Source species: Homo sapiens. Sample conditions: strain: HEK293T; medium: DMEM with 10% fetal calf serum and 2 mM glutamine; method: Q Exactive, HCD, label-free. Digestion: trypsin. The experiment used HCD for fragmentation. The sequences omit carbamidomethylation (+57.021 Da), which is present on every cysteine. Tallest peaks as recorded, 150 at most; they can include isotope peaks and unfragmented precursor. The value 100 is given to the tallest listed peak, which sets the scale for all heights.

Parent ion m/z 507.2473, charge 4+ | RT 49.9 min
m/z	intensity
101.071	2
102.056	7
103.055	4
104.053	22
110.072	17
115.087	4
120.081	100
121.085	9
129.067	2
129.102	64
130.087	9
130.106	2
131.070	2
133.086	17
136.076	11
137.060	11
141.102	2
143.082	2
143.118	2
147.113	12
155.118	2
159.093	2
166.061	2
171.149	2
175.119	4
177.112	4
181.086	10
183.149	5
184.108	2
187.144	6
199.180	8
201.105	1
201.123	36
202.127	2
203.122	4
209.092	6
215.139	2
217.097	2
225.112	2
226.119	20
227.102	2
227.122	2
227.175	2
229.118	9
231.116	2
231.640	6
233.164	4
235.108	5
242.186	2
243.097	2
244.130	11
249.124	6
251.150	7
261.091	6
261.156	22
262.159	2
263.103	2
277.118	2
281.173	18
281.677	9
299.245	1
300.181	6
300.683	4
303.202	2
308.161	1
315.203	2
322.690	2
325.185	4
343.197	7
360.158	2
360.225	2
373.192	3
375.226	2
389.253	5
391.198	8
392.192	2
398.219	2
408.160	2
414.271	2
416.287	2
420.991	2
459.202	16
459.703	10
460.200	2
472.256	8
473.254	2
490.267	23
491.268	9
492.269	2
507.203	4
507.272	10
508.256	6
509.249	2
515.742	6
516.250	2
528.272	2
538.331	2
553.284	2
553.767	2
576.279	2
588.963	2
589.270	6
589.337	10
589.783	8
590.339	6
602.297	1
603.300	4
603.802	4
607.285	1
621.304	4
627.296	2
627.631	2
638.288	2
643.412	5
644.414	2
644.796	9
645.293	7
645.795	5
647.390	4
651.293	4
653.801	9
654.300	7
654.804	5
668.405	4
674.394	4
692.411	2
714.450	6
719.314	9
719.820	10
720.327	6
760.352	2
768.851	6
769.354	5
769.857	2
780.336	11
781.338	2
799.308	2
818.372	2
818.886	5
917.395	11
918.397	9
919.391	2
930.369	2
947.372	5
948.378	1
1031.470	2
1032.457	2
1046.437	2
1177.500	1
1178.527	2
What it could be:
1. FDKVVMEFLHECMVNK, confident
Modifications: only the fixed ones | Chemical formula: C90H140N22O25S3 | Calculated mass: 2024.9522 Da | Precursor error: +3.9 ppm | Share of listed intensity explained: 60% | Backbone bonds with an ion: 13 of 15 | Species: Homo sapiens | Order not fixed by the main ion series: F1-D2, C12-M13
Fragment matches: 147.113 [y1 +K]; 261.156 [y2 +N]; 360.225 [y3 +V]; 651.293 [y5 +CM]; 780.336 [y6 +E]; 917.395 [y7 +H]; 459.202 [y7++]; 515.742 [y8++ +L]; 589.270 [y9++ +F]; 653.801 [y10++ +E]; 719.314 [y11++ +M]; 768.851 [y12++ +V]; 263.103 [b2 +FD]; 391.198 [b3 +K]; 490.267 [b4 +V]; 589.337 [b5 +V]; 627.296 [b15+++]; 129.102 [y1-H2O]; 130.087 [y1-NH3]; 244.130 [y2-NH3]; 343.197 [y3-NH3]; 473.254 [y4-H2O]; 644.796 [y10-H2O++]; 760.352 [y12-NH3++]; 373.192 [b3-H2O]; 472.256 [b4-H2O]; 235.108 [a2]; 203.122 [VM-CO internal]; 231.116 [VM internal]; 249.124 [EF-CO internal]; 251.150 [LH internal]; 261.091 [ME internal]; 277.118 [EF internal]; 360.158 [VME internal]; 398.219 [FLH internal]; 408.160 [MEF internal]; 102.056 [imm E]; 104.053 [imm M]; 110.072 [imm H]; 120.081 [imm F]; 121.085 [imm F M+1]; 130.106 [y1-H2O M+1]; 262.159 [y2 M+1]; 459.703 [y7++ M+1]; 460.200 [y7++ M+2]; 491.268 [b4 M+1]; 492.269 [b4 M+2]; 590.339 [b5 M+1]; 627.631 [b15+++ M+1]; 645.293 [y10-H2O++ M+1]; 645.795 [y10-H2O++ M+2]; 654.300 [y10++ M+1]; 654.804 [y10++ M+2]; 719.820 [y11++ M+1]; 720.327 [y11++ M+2]; 769.354 [y12++ M+1]; 769.857 [y12++ M+2]; 781.338 [y6 M+1]; 918.397 [y7 M+1]